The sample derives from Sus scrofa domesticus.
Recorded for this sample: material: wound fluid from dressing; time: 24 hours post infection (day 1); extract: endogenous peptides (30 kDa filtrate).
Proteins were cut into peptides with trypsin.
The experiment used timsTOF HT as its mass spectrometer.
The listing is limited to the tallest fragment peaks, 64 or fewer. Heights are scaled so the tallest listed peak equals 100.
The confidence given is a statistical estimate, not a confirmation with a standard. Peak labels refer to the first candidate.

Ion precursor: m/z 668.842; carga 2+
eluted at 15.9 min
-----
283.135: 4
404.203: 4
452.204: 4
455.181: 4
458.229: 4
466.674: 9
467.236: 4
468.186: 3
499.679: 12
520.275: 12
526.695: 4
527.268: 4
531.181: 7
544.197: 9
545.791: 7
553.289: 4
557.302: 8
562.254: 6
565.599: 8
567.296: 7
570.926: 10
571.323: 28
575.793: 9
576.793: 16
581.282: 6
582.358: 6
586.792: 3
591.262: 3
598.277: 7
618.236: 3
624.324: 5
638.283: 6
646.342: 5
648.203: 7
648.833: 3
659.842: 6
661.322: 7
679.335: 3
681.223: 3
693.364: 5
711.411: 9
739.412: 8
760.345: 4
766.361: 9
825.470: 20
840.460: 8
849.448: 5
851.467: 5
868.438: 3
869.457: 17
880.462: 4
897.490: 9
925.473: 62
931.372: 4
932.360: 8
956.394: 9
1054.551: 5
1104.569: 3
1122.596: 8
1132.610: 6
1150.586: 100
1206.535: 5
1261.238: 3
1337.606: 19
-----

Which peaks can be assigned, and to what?
598.277 -> y6 | 766.361 -> y8 +PA | 1122.596 -> y11 +SRL | 458.229 -> b4 | 571.323 -> b5 +L | 739.412 -> b7 +PA | 868.438 -> b8 +E | 925.473 -> b9 +G | 1150.586 -> b11 +PQ | 575.793 -> b11++ | 624.324 -> b12++ +P | 1104.569 -> y11-H2O | 553.289 -> y11-NH3++ | 711.411 -> a7 | 840.460 -> a8 | 659.842 -> precursor-H2O++

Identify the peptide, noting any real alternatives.
DVSRLPAEGPQPA (almost certain)

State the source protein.
Flavin reductase (NADPH) (BLVRB, A0A4X1SPS1), residues 36 to 48.

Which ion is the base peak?
Ion: b11. m/z: 1150.586. Corresponds to the first 11 residues (DVSRLPAEGPQ), charge 1+.

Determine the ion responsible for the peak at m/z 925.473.
The m/z 925.473 peak is b9, meaning the first 9 residues (DVSRLPAEG), charge 1+.

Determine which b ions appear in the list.
b4, b5, b7, b8, b9, b11 and b12.